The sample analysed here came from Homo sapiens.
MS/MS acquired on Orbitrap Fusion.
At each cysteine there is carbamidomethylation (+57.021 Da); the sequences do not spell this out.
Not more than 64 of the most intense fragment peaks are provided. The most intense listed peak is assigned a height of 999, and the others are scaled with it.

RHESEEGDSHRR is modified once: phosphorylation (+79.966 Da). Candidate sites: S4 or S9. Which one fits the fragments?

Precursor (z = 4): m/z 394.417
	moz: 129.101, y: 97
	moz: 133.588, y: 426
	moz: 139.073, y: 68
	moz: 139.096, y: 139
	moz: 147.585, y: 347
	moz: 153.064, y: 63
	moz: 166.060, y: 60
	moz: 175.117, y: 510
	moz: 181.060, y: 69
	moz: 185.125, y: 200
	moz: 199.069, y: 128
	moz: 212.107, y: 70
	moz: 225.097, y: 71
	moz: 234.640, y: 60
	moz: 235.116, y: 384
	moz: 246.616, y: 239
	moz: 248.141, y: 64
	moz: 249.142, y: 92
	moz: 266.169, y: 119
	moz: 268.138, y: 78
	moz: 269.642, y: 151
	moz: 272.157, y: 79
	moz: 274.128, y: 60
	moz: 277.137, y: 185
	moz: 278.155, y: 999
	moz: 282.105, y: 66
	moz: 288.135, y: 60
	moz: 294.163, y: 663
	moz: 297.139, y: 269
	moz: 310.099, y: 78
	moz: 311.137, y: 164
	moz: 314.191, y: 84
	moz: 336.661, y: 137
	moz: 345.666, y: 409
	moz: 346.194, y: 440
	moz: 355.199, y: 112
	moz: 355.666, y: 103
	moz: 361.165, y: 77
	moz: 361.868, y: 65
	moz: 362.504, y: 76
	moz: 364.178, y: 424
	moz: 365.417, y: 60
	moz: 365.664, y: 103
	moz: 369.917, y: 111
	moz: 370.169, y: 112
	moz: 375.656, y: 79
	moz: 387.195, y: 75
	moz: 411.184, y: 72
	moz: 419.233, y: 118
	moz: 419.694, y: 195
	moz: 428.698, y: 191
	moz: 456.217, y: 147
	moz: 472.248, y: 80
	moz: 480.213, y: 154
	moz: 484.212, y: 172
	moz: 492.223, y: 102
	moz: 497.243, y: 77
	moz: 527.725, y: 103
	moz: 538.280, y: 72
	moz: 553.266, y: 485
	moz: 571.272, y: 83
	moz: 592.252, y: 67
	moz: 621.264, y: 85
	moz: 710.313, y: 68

The observation of y4^2 at 278.155, y6^2 at 364.178 and y7^2 at 428.698 is consistent with S4 and inconsistent with S9. So it is S4: RHES[+79.9663]EEGDSHRR.

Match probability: 99%
Identified fragments: 175.12 -> y1 +R, 234.64 -> y3^2 +HR, 278.16 -> y4^2 +S, 364.18 -> y6^2 +GD, 428.70 -> y7^2 +E, 294.16 -> b2 +RH, 147.59 -> b2^2, 212.11 -> b3^2 +E, 314.19 -> y2-17, 538.28 -> y4-17, 269.64 -> y4-17^2, 355.67 -> y6-17^2, 419.69 -> y7-18^2, 484.21 -> y8-18^2, 527.73 -> y9-98^2, 592.25 -> y10-98^2, 277.14 -> b2-17, 139.07 -> b2-17^2, 492.22 -> b4-98, 246.62 -> b4-98^2, 621.26 -> b5-98, 311.14 -> b5-98^2, 375.66 -> b6-98^2, 266.17 -> a2, 369.92 -> precursor-98^4, 225.10 -> internal SH, 370.17 -> precursor-98^4+i